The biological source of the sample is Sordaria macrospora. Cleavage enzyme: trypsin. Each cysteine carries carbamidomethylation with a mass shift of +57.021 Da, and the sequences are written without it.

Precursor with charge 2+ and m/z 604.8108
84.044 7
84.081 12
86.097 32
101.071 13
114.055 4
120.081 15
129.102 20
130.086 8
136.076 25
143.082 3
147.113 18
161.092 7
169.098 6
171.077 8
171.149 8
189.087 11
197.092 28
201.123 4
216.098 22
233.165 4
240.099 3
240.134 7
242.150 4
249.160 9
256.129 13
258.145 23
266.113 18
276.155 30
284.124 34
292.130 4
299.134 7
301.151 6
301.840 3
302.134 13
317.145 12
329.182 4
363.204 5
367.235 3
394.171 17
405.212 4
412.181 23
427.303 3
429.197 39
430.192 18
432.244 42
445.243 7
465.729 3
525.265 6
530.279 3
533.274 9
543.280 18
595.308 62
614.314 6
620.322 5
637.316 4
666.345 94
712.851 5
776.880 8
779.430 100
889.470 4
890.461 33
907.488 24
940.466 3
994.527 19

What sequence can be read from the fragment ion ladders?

The precursor ion (m/z 604.8108, charge 2+) has a neutral mass of 1207.607 Da.

y series, read from the C-terminus, starting from water plus a proton (19.018):
y1 147.113: +128.095 = K
y2 276.155: +129.042 = E
y 432.244: +156.089 = possibly R, or G + V
y 595.308: +163.064 = Y
y 666.345: +71.037 = A
y 779.430: +113.085 = L/I
y 907.488: +128.058 = Q
y 994.527: +87.039 = S
Last y ion to whole peptide (MH+): 214.09 = possibly D + V

b series, reading in from the N-terminus, initial value a proton (1.007):
b1 114.055: +113.048 = A with the terminal +42.01
b3 302.134: +188.079 = possibly G + M, or S + T
b4 430.192: +128.058 = Q
b5 543.280: +113.088 = L/I
b6 614.314: +71.034 = A

Across the two ladders, b 114.055 to the complement of y 994.527: 101.04 = T

Combined: (+42.01)-ATSQLAY(156.089 Da)EK. These steps give only the mass of each gap. Mass does not tell L from I, so L stands for either.

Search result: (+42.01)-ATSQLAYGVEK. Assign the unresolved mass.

156.089 Da is GV, whose residues add up to 156.090.
The peptide's calculated mass is 1207.608 Da.

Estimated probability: 99%
Marked peaks: y1 147.113 | y2 276.155 | y4 432.244 | y5 595.308 | y6 666.345 | y7 779.430 | y8 907.488 | y9 994.527 | b1 114.055 | b3 302.134 | b4 430.192 | b5 543.280 | b6 614.314 | y1-H2O 129.102 | y1-NH3 130.086 | y2-H2O 258.145 | y8-H2O 889.470 | y8-NH3 890.461 | y8-H2O++ 445.243 | b2-H2O 197.092 | b3-H2O 284.124 | b4-H2O 412.181 | b5-H2O 525.265 | int TS-CO 161.092 | int TS-H2O 171.077 | int TS 189.087 | int SQ 216.098 | int QL 242.150 | int AYG 292.130 | int TSQ-H2O 299.134 | int TSQ 317.145 | int SQL 329.182 | int LAYG 405.212 | imm E-H2O 84.044 | imm K-NH3 84.081 | imm L/I 86.097 | imm Q 101.071 | imm Y 136.076